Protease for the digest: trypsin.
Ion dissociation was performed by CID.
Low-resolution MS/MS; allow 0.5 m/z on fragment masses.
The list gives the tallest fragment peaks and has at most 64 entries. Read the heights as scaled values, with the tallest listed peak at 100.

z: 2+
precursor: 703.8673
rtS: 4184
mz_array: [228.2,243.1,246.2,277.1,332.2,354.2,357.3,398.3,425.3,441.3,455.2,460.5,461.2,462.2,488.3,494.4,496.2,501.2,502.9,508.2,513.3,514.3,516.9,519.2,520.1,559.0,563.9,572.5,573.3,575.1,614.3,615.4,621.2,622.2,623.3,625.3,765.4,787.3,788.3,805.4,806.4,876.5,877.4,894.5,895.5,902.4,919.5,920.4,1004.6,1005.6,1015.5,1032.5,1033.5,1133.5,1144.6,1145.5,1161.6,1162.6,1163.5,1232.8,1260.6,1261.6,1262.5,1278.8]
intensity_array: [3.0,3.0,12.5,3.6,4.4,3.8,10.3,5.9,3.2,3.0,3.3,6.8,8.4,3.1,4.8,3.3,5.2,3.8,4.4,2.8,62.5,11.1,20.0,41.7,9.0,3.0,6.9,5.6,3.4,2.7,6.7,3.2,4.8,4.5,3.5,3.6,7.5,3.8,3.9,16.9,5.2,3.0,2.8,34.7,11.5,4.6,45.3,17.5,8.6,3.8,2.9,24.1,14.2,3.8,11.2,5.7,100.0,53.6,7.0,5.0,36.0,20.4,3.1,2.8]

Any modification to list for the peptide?
No, none to report.

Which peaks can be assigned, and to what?
246.2 -> y2 +VK; 488.3 -> y4 +LE; 765.4 -> y6 +YN; 894.5 -> y7 +E; 398.3 -> b3 +RLQ; 513.3 -> b4 +D; 805.4 -> b6 +EY; 919.5 -> b7 +N; 1032.5 -> b8 +L; 516.9 -> b8(2+); 1161.6 -> b9 +E; 1260.6 -> b10 +V; 228.2 -> y2-H2O; 876.5 -> y7-H2O; 496.2 -> b4-NH3; 625.3 -> b5-NH3; 787.3 -> b6-H2O; 788.3 -> b6-NH3; 902.4 -> b7-NH3; 1015.5 -> b8-NH3; 1144.6 -> b9-NH3; 614.3 -> a5; 1004.6 -> a8; 514.3 -> b4 13C; 806.4 -> b6 13C; 895.5 -> y7 13C; 920.4 -> b7 13C; 1033.5 -> b8 13C; 1145.5 -> b9-NH3 13C; 1162.6 -> b9 13C; 1261.6 -> b10 13C

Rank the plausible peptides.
{"RLQDEYNLEVK": "99%"}

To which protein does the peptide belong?
Peptide chain release factor 3 (prfC, A0A150WDZ9, Bdellovibrio bacteriovorus), residues 458 to 468.